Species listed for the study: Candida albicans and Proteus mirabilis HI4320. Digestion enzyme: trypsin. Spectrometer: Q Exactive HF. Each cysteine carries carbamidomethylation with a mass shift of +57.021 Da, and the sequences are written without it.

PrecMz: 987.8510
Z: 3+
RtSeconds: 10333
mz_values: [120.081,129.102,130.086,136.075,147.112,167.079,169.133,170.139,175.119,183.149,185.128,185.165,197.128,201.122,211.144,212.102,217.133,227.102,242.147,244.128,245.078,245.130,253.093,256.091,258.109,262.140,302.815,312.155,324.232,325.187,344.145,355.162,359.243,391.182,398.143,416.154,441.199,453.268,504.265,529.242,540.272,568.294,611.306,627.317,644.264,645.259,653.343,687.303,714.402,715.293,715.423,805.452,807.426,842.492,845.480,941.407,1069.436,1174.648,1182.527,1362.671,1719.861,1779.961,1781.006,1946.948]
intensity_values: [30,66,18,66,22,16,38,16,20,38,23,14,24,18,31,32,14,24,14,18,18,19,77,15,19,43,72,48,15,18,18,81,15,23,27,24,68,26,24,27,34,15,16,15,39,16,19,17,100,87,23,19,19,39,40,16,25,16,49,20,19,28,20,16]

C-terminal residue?
Lysine, i.e. K.

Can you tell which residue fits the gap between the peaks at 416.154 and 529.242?
Gap 113.088: leucine or isoleucine (L/I), residue mass 113.084.

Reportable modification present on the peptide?
No modification to report.

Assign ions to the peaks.
147.112 -> y1 +K, 262.140 -> y2 +D, 391.182 -> y3 +E, 504.265 -> y4 +L, 714.402 -> y6 +PI, 842.492 -> y7 +K, 253.093 -> b2 +HD, 416.154 -> b3 +Y, 529.242 -> b4 +L, 644.264 -> b5 +D, 715.293 -> b6 +A, 941.407 -> b8 +PE, 1182.527 -> b10 +QL, 129.102 -> y1-H2O, 130.086 -> y1-NH3, 244.128 -> y2-H2O, 398.143 -> b3-H2O, 312.155 -> internal PVD, 344.145 -> internal VDE, 355.162 -> internal PEQ, 441.199 -> internal PVDE, 453.268 -> internal PILE, 568.294 -> internal PILED, 136.075 -> imm Y

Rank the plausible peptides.
#1 HDYLDAPEQLPVDEVLTALKPILEDK - 99%

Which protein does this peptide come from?
DNA polymerase I (polA, B4EZ66, Proteus mirabilis), residues 390 to 415.

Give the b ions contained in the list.
b2, b3, b4, b5, b6, b8 and b10.

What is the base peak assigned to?
At m/z 714.402: y6, corresponding to the last 6 residues (PILEDK), charge 1+.